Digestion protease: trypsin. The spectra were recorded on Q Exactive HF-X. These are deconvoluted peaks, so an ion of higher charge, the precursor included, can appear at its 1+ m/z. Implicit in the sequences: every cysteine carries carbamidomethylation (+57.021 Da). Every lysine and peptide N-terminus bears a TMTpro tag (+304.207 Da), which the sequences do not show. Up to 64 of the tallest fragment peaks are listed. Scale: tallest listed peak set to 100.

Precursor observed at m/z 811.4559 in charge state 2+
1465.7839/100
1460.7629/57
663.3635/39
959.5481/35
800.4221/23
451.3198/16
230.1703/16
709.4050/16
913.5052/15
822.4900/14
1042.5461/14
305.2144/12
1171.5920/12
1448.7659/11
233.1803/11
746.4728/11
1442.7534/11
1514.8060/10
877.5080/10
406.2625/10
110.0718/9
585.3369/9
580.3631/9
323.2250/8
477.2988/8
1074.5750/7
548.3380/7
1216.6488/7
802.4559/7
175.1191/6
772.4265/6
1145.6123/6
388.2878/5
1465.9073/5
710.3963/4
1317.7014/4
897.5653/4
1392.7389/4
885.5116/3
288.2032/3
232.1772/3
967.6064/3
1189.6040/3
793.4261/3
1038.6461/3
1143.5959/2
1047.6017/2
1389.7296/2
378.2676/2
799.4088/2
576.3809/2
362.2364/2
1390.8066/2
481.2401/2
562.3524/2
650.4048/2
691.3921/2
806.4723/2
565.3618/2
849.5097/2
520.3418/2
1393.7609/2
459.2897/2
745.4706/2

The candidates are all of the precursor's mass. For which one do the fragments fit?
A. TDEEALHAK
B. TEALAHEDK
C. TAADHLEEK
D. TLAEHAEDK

Result: C, TAADHLEEK.

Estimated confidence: 99%
Fragment ions: imm(H) at 110.0718; intact tag at 305.2144; a1+ at 378.2676; b1+ at 406.2625; y1+ at 451.3198; b2-H2O+ at 459.2897; b2+ at 477.2988; a3+ at 520.3418; b3+ at 548.3380; y2-H2O+ at 562.3524; y2+ at 580.3631; b4+ at 663.3635; y3-H2O+ at 691.3921; y3+ at 709.4050; a5+ at 772.4265; b5+ at 800.4221; p-H2O++ at 802.4559; y4+ at 822.4900; a6+ at 885.5116; b6+ at 913.5052; y5+ at 959.5481; b7+ at 1042.5461; y6+ at 1074.5750; a8+ at 1143.5959; y7+ at 1145.6123; b8+ at 1171.5920; y8+ at 1216.6488